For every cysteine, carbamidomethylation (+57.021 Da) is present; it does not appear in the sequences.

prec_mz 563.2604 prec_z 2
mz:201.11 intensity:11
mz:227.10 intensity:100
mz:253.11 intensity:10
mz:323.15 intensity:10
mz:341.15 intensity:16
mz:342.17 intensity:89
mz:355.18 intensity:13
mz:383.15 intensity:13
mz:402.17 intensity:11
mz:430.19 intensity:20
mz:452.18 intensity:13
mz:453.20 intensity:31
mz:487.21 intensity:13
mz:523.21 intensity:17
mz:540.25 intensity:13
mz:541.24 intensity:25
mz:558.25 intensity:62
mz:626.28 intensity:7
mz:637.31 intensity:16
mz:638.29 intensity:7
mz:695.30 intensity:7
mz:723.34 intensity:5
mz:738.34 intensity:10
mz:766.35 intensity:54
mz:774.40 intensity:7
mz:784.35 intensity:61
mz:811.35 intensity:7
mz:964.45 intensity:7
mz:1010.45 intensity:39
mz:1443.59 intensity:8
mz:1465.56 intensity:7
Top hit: QAAESAPEPEP
Match confidence: very likely, 90%
Monoisotopic mass: 1124.4986 Da
Share of listed intensity explained: 72%
Backbone bonds with an ion: 4 of 10
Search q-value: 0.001
Precursor neutral mass: 1124.506 Da
Labelled peaks:
| m/z | ion |
|---|---|
| 227.10 | y2-H2O |
| 342.17 | y3 |
| 383.15 | b4-NH3 |
| 453.20 | y4-H2O |
| 487.21 | b5 |
| 540.25 | b6-H2O |
| 541.24 | b6-NH3 |
| 558.25 | b6 |
| 638.29 | b7-NH3 |
| 766.35 | b8-H2O |
| 784.35 | b8 |
| 1010.45 | b10 |

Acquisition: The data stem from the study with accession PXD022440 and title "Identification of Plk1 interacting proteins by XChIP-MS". The sample material stems from Xenopus laevis. Formaldehyde cross-linked nuclei, sonication, immunoprecipitation with anti-Plk1 or pre-immune serum on protein A Sepharose, short SDS-PAGE, in-gel trypsin digestion; nanoRSLC C18 75 cm, 180 min gradient, TripleTOF 4600, DDA top 20 CID. The sample: material: chromatin immunoprecipitate from sperm nuclei replicated in egg extract; extract: formaldehyde cross-linked chromatin immunoprecipitation, in-gel tryptic digest. Protease for the digest: trypsin. Instrument for these spectra: TripleTOF 4600.